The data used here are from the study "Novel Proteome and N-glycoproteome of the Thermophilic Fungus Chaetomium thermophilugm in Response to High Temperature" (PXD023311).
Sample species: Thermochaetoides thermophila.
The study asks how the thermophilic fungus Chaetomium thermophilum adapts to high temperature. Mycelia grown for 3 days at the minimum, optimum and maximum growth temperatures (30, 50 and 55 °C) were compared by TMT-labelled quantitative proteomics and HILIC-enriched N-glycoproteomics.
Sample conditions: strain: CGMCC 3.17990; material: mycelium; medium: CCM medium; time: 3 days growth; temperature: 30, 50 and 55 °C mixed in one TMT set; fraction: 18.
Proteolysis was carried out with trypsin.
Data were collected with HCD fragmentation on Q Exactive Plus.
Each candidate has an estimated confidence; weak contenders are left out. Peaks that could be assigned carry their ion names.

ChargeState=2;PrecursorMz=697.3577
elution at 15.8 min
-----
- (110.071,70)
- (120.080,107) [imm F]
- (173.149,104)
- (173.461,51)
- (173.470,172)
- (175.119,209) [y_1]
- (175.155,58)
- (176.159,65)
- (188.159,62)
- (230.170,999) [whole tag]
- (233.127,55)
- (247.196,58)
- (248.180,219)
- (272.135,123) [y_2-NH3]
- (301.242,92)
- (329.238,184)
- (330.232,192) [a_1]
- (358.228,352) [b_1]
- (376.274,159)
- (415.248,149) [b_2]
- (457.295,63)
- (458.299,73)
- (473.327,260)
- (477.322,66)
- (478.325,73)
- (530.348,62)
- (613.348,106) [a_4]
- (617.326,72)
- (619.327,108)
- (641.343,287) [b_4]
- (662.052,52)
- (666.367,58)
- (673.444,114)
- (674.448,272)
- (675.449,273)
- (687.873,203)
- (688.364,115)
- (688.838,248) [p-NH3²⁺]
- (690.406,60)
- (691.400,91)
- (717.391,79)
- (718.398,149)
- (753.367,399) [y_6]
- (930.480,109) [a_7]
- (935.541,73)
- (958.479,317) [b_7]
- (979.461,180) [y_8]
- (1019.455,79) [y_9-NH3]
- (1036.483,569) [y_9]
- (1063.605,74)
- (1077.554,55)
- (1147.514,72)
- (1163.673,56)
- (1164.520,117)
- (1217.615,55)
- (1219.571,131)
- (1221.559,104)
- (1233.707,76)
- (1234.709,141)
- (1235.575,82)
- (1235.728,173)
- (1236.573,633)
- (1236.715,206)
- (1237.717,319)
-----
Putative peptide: (+229.16)-QGPEGPYFNR 99%
Modifications: a TMT 6/10/11-plex tag on the N-terminus; Theoretical neutral mass: 1392.6989 Da; Intensity explained: 43%; Backbone bonds with an ion: 5 of 9; Source protein: Guanylate kinase-like domain-containing protein (CTHT_0071520, G0SFN8); Species: Chaetomium thermophilum